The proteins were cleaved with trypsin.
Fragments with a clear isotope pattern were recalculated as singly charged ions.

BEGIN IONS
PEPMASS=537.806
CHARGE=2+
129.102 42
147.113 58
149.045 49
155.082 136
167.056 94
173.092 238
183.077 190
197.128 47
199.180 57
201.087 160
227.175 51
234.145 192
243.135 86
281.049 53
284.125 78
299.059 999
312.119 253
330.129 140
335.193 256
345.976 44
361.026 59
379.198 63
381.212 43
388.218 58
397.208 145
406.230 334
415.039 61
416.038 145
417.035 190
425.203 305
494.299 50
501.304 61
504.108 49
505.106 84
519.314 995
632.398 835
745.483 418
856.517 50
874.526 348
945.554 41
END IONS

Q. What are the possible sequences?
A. EAELILATSK (confidence 0.99)

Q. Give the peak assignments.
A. [(129.10, "y1-H2O"), (147.11, "y1"), (173.09, "a2"), (183.08, "b2-H2O"), (199.18, "internal LI-CO"), (201.09, "b2"), (227.18, "internal LI"), (234.15, "y2"), (243.14, "internal EL"), (312.12, "b3-H2O"), (330.13, "b3"), (335.19, "y3"), (388.22, "y4-H2O"), (406.23, "y4"), (425.20, "b4-H2O"), (501.30, "y5-H2O"), (519.31, "y5"), (632.40, "y6"), (745.48, "y7"), (856.52, "y8-H2O"), (874.53, "y8"), (945.55, "y9")]

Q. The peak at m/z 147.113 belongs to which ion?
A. Identity of m/z 147.113: y1 - the last residue (K), charge 1+.

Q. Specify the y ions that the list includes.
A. y1, y2, y3, y4, y5, y6, y7, y8 and y9.